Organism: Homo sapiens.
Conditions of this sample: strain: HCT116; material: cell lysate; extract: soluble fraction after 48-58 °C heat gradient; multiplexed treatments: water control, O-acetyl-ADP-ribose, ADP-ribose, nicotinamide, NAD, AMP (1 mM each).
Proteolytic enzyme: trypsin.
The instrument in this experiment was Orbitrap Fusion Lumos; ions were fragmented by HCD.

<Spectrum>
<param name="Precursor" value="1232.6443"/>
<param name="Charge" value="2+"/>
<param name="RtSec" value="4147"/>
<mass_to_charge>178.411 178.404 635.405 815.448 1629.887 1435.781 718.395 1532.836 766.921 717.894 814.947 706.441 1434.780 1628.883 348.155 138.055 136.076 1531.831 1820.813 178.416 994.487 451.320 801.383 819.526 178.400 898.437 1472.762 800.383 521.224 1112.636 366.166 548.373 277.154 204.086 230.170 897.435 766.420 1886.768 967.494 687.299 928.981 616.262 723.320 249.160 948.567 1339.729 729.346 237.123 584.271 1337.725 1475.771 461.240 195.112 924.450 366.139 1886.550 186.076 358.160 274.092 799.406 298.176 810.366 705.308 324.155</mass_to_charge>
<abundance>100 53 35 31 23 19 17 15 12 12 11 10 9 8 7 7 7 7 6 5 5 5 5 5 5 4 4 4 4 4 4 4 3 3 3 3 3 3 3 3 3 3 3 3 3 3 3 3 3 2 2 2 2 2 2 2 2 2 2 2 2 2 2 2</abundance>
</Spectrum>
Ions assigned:
- 635.405: y3
- 718.395: y10²⁺ 13C
- 717.894: y10²⁺
- 814.947: y12²⁺
- 706.441: y4
- 1434.780: y10
- 1628.883: y12
- 348.155: b3-H2O
- 136.076: imm. Y
- 1531.831: y11
- 451.320: y1
- 819.526: y5
- 521.224: internal YLED
- 366.166: b3
- 766.420: y11²⁺
- 616.262: internal PPEYE
- 723.320: b6
- 948.567: y6
- 729.346: internal PPEYEL
- 584.271: internal PPPEY
- 1337.725: y9
- 461.240: b4-H2O
- 358.160: internal LED
- 705.308: b6-H2O
- 324.155: internal PPE
Ranked matches:
1) TTYLEDLPPPPEYELAPSK[TMTpro], 98%
PTMs: a TMTpro tag on K19
Error: -0.2 ppm
Intensity explained: 32%
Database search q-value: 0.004
Protein match: G-rich sequence factor 1 (GRSF1, Q12849)